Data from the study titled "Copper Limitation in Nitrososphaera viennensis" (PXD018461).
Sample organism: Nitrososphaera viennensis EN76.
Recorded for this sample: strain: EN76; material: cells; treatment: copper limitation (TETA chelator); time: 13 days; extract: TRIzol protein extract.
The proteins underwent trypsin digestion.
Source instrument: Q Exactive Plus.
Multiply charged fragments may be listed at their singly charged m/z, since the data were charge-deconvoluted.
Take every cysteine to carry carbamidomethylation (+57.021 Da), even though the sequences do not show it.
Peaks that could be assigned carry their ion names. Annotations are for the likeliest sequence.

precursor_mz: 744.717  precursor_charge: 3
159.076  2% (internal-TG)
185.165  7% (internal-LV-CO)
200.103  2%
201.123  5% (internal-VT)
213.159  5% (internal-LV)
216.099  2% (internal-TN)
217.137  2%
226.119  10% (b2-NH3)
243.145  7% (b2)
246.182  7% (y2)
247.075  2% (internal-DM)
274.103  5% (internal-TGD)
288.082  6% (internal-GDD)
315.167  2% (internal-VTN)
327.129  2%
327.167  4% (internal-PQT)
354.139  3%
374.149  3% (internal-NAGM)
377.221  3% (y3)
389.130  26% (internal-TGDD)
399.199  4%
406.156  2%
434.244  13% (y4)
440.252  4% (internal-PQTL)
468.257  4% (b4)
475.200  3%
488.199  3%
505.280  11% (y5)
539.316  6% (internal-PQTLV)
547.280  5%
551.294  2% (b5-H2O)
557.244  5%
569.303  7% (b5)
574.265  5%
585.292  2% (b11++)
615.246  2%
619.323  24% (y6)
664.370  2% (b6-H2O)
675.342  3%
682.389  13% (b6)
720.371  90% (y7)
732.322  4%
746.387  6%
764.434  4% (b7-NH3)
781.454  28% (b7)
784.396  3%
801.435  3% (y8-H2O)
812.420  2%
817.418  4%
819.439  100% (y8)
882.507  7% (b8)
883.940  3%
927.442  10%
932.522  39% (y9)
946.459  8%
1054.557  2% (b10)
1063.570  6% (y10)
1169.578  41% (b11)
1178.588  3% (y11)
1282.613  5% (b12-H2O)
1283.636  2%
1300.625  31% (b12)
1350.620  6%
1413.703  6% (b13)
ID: KNPQTLVTGDDMLVTNAGMVK, secure, 99%
PTMs: none
Formula: C94H162N26O32S2
Bonds covered: 16 of 20
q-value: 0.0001
Precursor neutral mass: 2231.129 Da